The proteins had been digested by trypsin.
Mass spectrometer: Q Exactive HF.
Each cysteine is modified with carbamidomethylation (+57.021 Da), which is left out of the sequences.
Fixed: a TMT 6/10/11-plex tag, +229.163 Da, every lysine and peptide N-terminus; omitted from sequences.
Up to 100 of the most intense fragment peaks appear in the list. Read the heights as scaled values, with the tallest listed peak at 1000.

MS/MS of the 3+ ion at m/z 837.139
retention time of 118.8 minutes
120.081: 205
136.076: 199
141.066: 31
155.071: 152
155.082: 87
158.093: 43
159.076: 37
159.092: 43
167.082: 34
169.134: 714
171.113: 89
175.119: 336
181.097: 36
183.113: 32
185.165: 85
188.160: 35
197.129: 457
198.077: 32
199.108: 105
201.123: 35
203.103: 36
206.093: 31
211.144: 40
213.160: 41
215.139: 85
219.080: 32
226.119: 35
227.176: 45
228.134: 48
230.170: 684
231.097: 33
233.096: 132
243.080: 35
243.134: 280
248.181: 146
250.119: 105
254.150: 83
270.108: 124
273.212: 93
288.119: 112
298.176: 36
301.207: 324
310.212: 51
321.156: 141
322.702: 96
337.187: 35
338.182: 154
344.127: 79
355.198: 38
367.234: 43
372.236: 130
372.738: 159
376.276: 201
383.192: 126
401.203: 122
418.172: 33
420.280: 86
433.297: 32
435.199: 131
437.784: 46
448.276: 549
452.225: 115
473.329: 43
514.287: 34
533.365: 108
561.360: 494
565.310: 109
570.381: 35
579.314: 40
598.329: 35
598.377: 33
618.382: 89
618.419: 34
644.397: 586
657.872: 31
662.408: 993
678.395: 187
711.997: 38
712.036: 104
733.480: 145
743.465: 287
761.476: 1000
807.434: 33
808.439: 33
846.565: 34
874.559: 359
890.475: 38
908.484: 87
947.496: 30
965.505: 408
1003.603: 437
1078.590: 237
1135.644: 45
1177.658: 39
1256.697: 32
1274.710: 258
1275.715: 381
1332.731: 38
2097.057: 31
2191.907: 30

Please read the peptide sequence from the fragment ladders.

Neutral precursor mass: 2508.395 Da, from m/z 837.139 at charge 3+.

Reading the y ions from the C-terminus, with water plus a proton (19.018) as the start:
y1 175.119: +156.101 = R
y2 338.182: +163.063 = Y
y3 452.225: +114.043 = N
y4 565.310: +113.085 = L/I
y5 678.395: +113.085 = L/I
y6 807.434: +129.039 = E
y7 908.484: +101.050 = T
y8 965.505: +57.021 = G
y9 1078.590: +113.085 = L/I
y10 1177.658: +99.068 = V
y11 1274.710: +97.052 = P
Step from the last y ion to MH+: 1234.69 = an unassigned stretch

b ions: N-terminus first, starting mass one proton (1.007):
b1 301.207: +300.200 = A with the terminal +229.16
b2 448.276: +147.069 = F
b3 561.360: +113.084 = L/I
b4 662.408: +101.048 = T
b5 761.476: +99.068 = V
b6 874.559: +113.083 = L/I
b7 1003.603: +129.044 = E

Given the precursor mass, the b ion at 1003.603 and the y ion at 1274.710 break bonds that are 232.10 apart: possibly M + T

That gives AFLTVLE[232.10]PVLGTELLNYR; these steps do not settle the rest. L = Leu or Ile.

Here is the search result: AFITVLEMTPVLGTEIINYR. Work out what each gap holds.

232.10: MT, 232.088 by calculation
Peptide mass: 2508.386 Da (calculated).

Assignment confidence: 0.99
Marked peaks: 120.081 imm F | 136.076 imm Y | 141.066 internal GT-H2O | 158.093 y_1-NH3 | 159.076 internal GT | 169.134 internal PV-CO | 171.113 internal LG | 175.119 y_1 | 181.097 internal TP-H2O | 183.113 internal TV-H2O | 185.165 internal VL-CO | 197.129 internal PV | 199.108 internal TP | 201.123 internal TV | 203.103 internal TE-CO | 213.160 internal VL | 215.139 internal IT | 227.176 internal II | 228.134 internal IN | 230.170 whole tag | 231.097 internal TE | 233.096 internal MT | 243.134 internal LE | 270.108 internal GTE-H2O | 273.212 a_1 | 288.119 internal GTE | 298.176 internal TPV | 301.207 b_1 | 310.212 internal PVL | 321.156 y_2-NH3 | 338.182 y_2 | 367.234 internal PVLG | 401.203 internal LGTE | 420.280 a_2 | 435.199 y_3-NH3 | 448.276 b_2 | 452.225 y_3 | 533.365 a_3 | 561.360 b_3 | 565.310 y_4 | 644.397 b_4-H2O | 662.408 b_4 | 678.395 y_5 | 733.480 a_5 | 743.465 b_5-H2O | 761.476 b_5 | 807.434 y_6 | 808.439 y_6 M+1 | 846.565 a_6 | 874.559 b_6 | 890.475 y_7-H2O | 908.484 y_7 | 947.496 y_8-H2O | 965.505 y_8 | 1003.603 b_7 | 1078.590 y_9 | 1177.658 y_10 | 1256.697 y_11-H2O | 1274.710 y_11 | 1275.715 y_11 M+1